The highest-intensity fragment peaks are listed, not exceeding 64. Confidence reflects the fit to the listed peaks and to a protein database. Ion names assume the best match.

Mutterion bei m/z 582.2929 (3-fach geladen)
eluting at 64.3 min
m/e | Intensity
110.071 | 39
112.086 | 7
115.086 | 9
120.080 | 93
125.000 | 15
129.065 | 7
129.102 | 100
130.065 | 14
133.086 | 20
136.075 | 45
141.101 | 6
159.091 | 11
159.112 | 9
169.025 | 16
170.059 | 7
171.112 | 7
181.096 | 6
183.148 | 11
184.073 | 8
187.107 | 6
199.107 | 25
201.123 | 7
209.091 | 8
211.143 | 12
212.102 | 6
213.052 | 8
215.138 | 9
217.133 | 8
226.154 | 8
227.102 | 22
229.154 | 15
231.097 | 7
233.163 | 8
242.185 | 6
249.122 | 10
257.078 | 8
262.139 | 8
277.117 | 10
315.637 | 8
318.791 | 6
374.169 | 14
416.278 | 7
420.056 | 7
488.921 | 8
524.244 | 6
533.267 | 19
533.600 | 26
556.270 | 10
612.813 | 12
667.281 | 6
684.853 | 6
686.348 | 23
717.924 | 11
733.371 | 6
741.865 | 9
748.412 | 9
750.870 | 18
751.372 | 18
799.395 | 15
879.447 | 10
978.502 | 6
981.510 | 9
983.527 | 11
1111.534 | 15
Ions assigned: 262.139 = y2 +KD | 748.412 = y6 | 879.447 = y7 +M | 1111.534 = y9 +TM | 556.270 = y9++ | 612.813 = y10++ +L | 686.348 = y11++ +F | 750.870 = y12++ +E | 799.395 = y13++ +P | 533.267 = y13+++ | 374.169 = b3 +FPE | 741.865 = y12-H2O++ | 217.133 = a2 | 112.086 = R-NH3 immonium | 120.080 = F immonium | 533.600 = y13+++ iso1 | 751.372 = y12++ iso1
Sequence: FPEFLTMMARKMKD
P(correct): 0.99
Also possible: none in contention
Chemical formula: C78H125N19O20S3; Bond coverage: 8 of 13; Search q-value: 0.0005; Order not shown by the fragments: T6-M7, A9-M12, K13-D14

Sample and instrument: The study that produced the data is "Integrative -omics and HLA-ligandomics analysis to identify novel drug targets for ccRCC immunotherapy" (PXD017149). Biological source: Homo sapiens. Recorded for this sample: material: tumor tissue; clinical group: clear cell renal cell carcinoma; extract: HLA class II peptides (Tü39 and L243 immunoprecipitation). No protease digestion was performed before the peptides were measured. Mass spectrometer: LTQ Orbitrap. Fragmentation method: HCD.